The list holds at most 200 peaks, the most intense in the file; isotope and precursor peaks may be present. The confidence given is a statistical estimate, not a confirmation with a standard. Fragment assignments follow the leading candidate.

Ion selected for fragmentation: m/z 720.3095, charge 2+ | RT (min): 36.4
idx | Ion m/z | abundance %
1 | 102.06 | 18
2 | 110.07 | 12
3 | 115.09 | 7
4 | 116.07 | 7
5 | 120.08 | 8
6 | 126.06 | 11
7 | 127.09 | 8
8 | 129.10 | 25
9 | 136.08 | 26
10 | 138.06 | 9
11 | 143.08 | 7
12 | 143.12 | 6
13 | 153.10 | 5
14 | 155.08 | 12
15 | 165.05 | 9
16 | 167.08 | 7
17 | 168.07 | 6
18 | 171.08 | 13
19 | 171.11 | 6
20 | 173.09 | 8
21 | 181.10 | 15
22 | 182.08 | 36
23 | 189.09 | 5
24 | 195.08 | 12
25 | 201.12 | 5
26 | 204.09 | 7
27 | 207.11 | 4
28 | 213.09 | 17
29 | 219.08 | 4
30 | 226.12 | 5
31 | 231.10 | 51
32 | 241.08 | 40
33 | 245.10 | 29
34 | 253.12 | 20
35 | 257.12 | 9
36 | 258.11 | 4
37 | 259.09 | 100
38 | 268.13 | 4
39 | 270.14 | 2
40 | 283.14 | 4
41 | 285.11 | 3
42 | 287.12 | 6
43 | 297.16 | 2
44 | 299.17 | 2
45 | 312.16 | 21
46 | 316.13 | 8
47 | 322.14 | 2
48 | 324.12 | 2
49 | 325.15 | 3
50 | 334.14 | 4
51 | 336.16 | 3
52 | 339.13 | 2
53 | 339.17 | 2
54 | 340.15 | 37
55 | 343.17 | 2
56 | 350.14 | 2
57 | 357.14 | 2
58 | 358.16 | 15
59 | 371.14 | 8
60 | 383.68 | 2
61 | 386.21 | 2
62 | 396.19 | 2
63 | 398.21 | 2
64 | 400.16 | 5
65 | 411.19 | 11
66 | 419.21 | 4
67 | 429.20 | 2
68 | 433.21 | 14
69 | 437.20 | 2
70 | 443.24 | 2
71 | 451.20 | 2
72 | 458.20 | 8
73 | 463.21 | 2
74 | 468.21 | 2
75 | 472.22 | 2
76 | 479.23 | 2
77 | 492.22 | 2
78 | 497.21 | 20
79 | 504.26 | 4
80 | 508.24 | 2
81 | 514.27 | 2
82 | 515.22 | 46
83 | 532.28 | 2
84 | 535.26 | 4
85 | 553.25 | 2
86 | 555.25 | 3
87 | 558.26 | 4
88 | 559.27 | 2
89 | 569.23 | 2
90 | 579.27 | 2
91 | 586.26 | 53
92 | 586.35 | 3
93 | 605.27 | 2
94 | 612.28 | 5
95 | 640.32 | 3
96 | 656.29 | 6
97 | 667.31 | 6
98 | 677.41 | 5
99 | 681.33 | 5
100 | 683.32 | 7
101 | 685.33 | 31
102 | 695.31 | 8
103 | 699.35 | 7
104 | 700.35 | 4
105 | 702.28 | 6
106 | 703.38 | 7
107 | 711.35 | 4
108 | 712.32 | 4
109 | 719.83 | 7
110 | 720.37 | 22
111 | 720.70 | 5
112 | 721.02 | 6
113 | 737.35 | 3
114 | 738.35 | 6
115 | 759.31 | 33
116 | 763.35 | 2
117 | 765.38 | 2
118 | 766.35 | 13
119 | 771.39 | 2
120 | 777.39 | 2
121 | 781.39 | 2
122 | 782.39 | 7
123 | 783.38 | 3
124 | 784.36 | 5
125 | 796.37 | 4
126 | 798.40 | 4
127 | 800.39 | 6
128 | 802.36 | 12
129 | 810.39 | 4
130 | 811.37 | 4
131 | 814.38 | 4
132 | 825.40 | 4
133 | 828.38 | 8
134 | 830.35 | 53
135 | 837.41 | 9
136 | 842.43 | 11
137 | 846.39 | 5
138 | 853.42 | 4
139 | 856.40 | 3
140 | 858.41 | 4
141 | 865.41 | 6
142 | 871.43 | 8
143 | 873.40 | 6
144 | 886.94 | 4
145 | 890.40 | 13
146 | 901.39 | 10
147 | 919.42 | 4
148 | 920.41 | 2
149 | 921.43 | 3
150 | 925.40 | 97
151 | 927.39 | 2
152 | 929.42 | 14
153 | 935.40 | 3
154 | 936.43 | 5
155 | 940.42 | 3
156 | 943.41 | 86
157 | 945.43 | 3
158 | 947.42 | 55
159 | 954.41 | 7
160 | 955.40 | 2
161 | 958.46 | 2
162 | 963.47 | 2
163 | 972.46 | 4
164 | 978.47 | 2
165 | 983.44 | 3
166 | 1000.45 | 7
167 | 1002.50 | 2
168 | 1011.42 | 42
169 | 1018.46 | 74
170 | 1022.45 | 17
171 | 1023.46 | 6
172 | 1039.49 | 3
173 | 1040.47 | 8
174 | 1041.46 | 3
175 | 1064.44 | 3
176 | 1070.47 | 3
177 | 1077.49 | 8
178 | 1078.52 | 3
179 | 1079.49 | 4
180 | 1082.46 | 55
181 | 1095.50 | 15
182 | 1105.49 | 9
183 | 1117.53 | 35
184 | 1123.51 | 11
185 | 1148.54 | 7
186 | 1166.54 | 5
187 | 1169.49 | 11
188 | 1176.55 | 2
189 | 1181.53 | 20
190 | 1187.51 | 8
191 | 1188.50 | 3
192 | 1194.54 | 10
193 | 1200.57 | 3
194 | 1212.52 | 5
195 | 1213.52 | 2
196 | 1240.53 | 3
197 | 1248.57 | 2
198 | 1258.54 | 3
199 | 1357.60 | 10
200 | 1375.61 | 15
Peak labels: y1 (182.08), y2 (253.12), y3 (400.16), y4 (497.21), y9 (1011.42), y10 (1082.46), y11 (1181.53), b2 (259.09), b3 (358.16), b4 (429.20), b8 (828.38), b9 (943.41), b10 (1040.47), b11 (1187.51), b12 (1258.54), y3-CH4SO (336.16), y4-CH4SO (433.21), y8-CH4SO (890.40), y9-CH4SO (947.42), y10-CH4SO (1018.46), y10-H2O (1064.44), y11-CH4SO (1117.53), b2-H2O (241.08), b3-H2O (340.15), b4-H2O (411.19), b5-H2O (468.21), b7-H2O (681.33), b9-H2O (925.40), b9-H2O 2+ (463.21), b10-H2O (1022.45), b11-CH4SO (1123.51), b11-H2O (1169.49), b12-CH4SO (1194.54), b12-H2O (1240.53), a1 (102.06), a2 (231.10), a8 (800.39), int(VA-CO) (143.12), int(VA) (171.11), int(DP) (213.09), int(M(ox)A) (219.08), int(PM(ox)) (245.10), int(PM(ox)A) (316.13), int(GRED) (458.20), imm Y (136.08)
Suggested sequence: EEVAGGREDPM(ox)AY
Posterior probability: 0.99
Formula: C59H90N16O24S
Precursor mass error: +0.7 ppm
Bonds covered: 8 of 12
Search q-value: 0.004
Protein's organism: Homo sapiens
Measured neutral mass: 1438.604 Da

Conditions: The sample material stems from Homo sapiens. Conditions of this sample: material: tooth enamel (archaeological remains). Was there a digestion step? No, the peptides were measured without protease treatment. MS/MS acquired on Q Exactive.